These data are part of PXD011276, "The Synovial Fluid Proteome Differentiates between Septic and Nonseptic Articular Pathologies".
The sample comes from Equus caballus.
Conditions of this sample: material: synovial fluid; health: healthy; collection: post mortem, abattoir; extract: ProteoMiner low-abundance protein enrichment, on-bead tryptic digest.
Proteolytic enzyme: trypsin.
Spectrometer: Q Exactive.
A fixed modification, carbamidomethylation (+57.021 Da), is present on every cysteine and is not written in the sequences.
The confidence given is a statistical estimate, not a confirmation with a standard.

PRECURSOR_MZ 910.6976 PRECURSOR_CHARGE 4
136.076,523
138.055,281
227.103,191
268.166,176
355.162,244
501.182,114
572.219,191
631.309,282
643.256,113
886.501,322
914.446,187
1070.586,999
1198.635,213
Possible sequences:
1. EGSLGDELLPLGYAEPEQQEGASAGAPSPTLELASR, probability 0.60
Precursor neutral mass: 3638.761 Da
Matched peaks:
136.076	imm(Y)
227.103	internal EP
268.166	internal PLG
355.162	internal PEQ
631.309	internal PLGYAE
886.501	y8+
914.446	b9+
1070.586	y10+
1198.635	y12+